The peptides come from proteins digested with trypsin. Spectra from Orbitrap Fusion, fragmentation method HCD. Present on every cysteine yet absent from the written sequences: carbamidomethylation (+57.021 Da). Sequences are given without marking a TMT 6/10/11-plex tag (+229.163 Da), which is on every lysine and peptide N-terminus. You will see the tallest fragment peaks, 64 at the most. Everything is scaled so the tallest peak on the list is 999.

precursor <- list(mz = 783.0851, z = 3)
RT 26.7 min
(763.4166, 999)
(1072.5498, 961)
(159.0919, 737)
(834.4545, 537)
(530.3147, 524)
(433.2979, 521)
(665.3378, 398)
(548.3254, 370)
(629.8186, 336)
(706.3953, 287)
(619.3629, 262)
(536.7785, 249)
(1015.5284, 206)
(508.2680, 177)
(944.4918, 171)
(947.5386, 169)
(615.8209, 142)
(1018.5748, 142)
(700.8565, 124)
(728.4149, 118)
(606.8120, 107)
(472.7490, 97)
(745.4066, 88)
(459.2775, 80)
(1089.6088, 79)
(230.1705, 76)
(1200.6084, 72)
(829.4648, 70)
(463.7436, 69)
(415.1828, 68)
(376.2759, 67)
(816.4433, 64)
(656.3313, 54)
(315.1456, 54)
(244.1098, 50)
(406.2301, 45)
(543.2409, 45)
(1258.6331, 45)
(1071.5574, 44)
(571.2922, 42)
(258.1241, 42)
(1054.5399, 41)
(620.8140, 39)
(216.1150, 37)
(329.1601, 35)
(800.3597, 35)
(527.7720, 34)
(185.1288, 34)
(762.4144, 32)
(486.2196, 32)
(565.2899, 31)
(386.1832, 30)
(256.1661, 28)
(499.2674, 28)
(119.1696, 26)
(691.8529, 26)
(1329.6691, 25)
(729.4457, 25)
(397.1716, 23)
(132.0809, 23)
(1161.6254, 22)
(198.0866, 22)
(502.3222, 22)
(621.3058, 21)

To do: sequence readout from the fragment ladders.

The 3+ precursor at m/z 783.0851 corresponds to a neutral mass of 2346.233 Da.

y-ion ladder, read starting at the C-terminus, from H2O plus a proton (19.018):
y1 376.2759: +357.2581 = K(+229.16)
y2 433.2979: +57.0220 = G
y3 548.3254: +115.0275 = possibly D
y4 619.3629: +71.0375 = A
y5 706.3953: +87.0324 = S
y6 763.4166: +57.0213 = G
y7 834.4545: +71.0379 = A
y8 947.5386: +113.0841 = L/I
y9 1018.5748: +71.0362 = A
y10 1089.6088: +71.0340 = A
From the final y ion to the full peptide (MH+): 1257.63 = a gap, not read here

From the N-terminus, the b series, with one proton (1.007) as its origin:
b? 459.2775: +458.2702 = a gap, perhaps Q + T, after taking off the terminal +229.16
b? 530.3147: +71.0372 = A
b? 728.4149: +198.1002 = a gap, perhaps P + T
b? 829.4648: +101.0499 = T
b? 944.4918: +115.0270 = D
b? 1015.5284: +71.0366 = A
b? 1072.5498: +57.0214 = G
b? 1258.6331: +186.0833 = W
b? 1329.6691: +71.0360 = A

Putting the steps together: [gap 458.2702]A[gap 198.1002]TDAGWAALAGSA[gap 115.0275]GK. This is not a full sequence. Each L may be isoleucine.

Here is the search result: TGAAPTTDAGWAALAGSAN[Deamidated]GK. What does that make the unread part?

[TMT6plex]-TGA weighs 458.269, for the gap of 458.2702.
PT weighs 198.100, for the gap of 198.1002.
N[Deamidated] weighs 115.027, for the gap of 115.0275.
The whole peptide comes to 2346.222 Da, against 2346.233 measured.

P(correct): 0.99
Peaks accounted for: y1 = 376.2759, y2 = 433.2979, y3 = 548.3254, y4 = 619.3629, y5 = 706.3953, y6 = 763.4166, y7 = 834.4545, y8 = 947.5386, y9 = 1018.5748, y10 = 1089.6088, b3 = 459.2775, b4 = 530.3147, b6 = 728.4149, b7 = 829.4648, b8 = 944.4918, b9 = 1015.5284, b10 = 1072.5498, b11 = 1258.6331, b12 = 1329.6691, y6-18 = 745.4066, y7-18 = 816.4433, b10-18 = 1054.5399, a4 = 502.3222, internal-AL = 185.1288, internal-GW-28 = 216.1150, internal-GW = 244.1098, internal-AAL = 256.1661, internal-WA = 258.1241, internal-AGW = 315.1456, internal-WAA = 329.1601, internal-AGWA = 386.1832, internal-PTTD = 415.1828, internal-PTTDA = 486.2196, internal-PTTDAG = 543.2409, imm W = 159.0919, intact tag = 230.1705